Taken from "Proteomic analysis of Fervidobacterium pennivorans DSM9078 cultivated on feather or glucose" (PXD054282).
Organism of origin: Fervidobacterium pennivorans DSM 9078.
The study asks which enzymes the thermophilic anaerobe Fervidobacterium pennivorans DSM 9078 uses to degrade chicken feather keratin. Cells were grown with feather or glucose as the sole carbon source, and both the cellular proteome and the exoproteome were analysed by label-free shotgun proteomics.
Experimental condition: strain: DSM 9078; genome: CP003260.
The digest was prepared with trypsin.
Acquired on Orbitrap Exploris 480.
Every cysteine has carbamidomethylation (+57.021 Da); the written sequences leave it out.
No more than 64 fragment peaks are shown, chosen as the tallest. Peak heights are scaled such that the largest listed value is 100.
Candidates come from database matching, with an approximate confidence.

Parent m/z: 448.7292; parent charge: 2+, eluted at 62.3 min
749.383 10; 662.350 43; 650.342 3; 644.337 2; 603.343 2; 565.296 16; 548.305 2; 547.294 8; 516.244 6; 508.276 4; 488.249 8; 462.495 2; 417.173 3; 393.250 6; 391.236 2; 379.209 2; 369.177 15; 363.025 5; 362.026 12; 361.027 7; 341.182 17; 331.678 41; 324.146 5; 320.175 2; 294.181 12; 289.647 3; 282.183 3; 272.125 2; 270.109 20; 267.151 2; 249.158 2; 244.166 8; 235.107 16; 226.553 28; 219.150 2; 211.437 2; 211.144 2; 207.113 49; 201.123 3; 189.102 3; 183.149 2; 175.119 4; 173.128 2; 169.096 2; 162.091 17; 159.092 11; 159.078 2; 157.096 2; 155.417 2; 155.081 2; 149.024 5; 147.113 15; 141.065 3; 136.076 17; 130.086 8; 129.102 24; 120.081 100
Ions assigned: Imm-F at 120.081, y1-H2O at 129.102, y1-NH3 at 130.086, y1 at 147.113, PG internal at 155.081, a2 at 207.113, b2 at 235.107, PGD internal at 270.109, GDV internal at 272.125, y2 at 294.181, y6++ at 331.678, PGDV internal at 369.177, y3 at 393.250, y4 at 508.276, PGDVF internal at 516.244, y5 at 565.296, y6-H2O at 644.337, y6 at 662.350, y7 at 749.383
Candidate: FSPGDVFK [high]
Backbone bonds with an ion: 7 of 7
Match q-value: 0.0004
Source protein: Carbohydrate ABC transporter membrane protein 2, CUT1 family (Ferpe_0195, H9UA03)
Protein's organism: Fervidobacterium pennivorans
Measured neutral mass: 895.444 Da